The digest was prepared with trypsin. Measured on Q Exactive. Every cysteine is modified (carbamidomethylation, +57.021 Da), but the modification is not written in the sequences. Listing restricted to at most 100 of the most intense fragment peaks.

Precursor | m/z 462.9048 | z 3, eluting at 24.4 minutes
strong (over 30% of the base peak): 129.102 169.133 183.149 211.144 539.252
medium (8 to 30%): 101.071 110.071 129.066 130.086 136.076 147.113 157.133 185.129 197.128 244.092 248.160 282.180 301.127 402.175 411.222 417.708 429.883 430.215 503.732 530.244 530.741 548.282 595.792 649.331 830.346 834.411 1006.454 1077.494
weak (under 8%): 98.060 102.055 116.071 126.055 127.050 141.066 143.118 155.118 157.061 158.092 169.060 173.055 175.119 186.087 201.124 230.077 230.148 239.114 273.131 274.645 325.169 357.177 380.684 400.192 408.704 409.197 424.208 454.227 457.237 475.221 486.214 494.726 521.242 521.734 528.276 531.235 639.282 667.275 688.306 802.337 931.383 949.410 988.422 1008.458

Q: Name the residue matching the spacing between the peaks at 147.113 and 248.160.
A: The gap equals 101.047 and corresponds to threonine (T), which has a residue mass of 101.048.

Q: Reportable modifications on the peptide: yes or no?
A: None.

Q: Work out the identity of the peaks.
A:
  101.071 imm. Q
  110.071 imm. H
  116.071 y(2)-NH3++
  129.066 int(AG)
  129.102 y(1)-H2O+
  130.086 y(1)-NH3+
  136.076 imm. Y
  147.113 y(1)+
  157.133 int(LA-CO)
  158.092 int(GQ-CO)
  169.133 a(2)+
  173.055 int(GD)
  183.149 int(PL-CO)
  185.129 int(LA)
  186.087 int(GQ)
  197.128 b(2)+
  211.144 int(PL)
  230.077 int(GDG)
  230.148 y(2)-H2O+
  239.114 int(TH)
  244.092 int(AGD)
  248.160 y(2)+
  274.645 y(4)++
  282.180 int(PLA)
  301.127 int(HY)
  325.169 y(5)++
  357.177 int(LAGD)
  380.684 y(6)-NH3++
  402.175 int(THY)
  408.704 y(7)-H2O++
  409.197 y(7)-NH3++
  411.222 y(3)+
  417.708 y(7)++
  429.883 y(12)+++
  430.215 y(12)+++ M+1
  454.227 int(PLAGD)
  475.221 y(8)++
  494.726 y(9)-H2O++
  503.732 y(9)++
  530.244 y(10)-H2O++
  530.741 y(10)-NH3++
  539.252 y(10)++
  548.282 y(4)+
  595.792 y(11)++
  649.331 y(5)+
  834.411 y(7)+
  1006.454 y(9)+
  1077.494 y(10)+

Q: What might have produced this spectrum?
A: VPLAGDGQTHYTK
P(correct): 99%
Other candidates: none in contention